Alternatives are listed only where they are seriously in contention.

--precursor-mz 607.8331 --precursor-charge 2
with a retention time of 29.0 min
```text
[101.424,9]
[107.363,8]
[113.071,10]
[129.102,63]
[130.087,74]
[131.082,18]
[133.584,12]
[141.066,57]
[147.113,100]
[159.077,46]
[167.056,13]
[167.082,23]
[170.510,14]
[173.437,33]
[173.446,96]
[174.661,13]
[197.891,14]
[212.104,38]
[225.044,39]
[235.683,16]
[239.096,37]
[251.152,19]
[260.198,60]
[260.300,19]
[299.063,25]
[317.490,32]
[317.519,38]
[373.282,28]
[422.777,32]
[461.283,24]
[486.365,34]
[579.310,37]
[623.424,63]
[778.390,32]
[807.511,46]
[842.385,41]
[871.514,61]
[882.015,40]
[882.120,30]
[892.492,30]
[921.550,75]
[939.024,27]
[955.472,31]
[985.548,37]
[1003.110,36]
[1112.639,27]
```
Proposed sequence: GTANTM[Oxidation]HLLIK [confident]
Precursor mass error: +2.3 ppm
Explained intensity: 56%
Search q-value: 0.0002
Source protein: Rho GTPase-activating protein 18 (ARHGAP18, Q8N392)
Organism: Homo sapiens
Order not shown by the fragments: G1-T2, T5-M6
Identified fragments:
m/z 147.113: y1
m/z 260.198: y2
m/z 373.282: y3
m/z 486.365: y4
m/z 623.424: y5
m/z 871.514: y7
m/z 985.548: y8
m/z 159.077: b2
m/z 842.385: b8
m/z 955.472: b9
m/z 129.102: y1-H2O
m/z 130.087: y1-NH3
m/z 807.511: y7-CH4SO
m/z 921.550: y8-CH4SO
m/z 141.066: b2-H2O
m/z 212.104: b3-H2O
m/z 778.390: b8-CH4SO
m/z 131.082: a2
m/z 251.152: internal HL

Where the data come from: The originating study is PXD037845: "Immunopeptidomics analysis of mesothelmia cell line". Species: Homo sapiens. No enzymatic digestion preceded the measurement of these peptides. Spectrometer: Orbitrap Fusion.